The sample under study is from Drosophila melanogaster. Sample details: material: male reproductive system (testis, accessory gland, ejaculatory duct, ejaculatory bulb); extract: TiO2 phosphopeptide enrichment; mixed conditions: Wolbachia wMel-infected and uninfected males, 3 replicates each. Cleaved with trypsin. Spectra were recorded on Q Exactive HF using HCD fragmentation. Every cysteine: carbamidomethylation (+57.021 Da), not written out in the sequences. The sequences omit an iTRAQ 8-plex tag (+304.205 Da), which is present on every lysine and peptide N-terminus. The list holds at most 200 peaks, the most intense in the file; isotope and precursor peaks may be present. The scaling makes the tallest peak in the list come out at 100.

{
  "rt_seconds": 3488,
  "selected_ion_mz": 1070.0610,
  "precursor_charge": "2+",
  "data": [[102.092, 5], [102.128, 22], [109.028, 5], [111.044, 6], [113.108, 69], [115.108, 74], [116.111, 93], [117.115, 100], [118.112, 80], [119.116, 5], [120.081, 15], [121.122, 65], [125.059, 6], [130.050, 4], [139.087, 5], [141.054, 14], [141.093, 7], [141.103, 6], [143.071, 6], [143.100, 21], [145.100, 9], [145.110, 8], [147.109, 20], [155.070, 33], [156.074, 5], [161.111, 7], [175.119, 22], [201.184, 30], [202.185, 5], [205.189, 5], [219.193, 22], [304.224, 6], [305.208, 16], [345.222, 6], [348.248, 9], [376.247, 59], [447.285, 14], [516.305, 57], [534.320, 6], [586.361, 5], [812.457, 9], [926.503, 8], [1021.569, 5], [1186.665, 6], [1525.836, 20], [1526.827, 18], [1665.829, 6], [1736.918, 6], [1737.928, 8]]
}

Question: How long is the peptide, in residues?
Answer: The peptide has 16 residues.

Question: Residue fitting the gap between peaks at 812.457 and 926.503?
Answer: A residue mass of 114.043, that of asparagine (N), matches the observed gap of 114.046.

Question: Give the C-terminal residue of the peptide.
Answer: R (arginine).

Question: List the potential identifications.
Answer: AAS[Phospho]PEIFLNPELQGIR
P(correct): 99%

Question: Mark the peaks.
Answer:
y1	175.119
y3	345.222
y5	586.361
y7	812.457
y8	926.503
y10	1186.665
y13	1525.836
b1	376.247
b2	447.285
y9-H2O	1021.569
b3-H3PO4	516.305
a1	348.248
reporter ion	113.108
reporter ion	115.108
reporter ion	116.111
reporter ion	117.115
reporter ion	118.112
reporter ion	119.116
reporter ion	121.122
y13 iso1	1526.827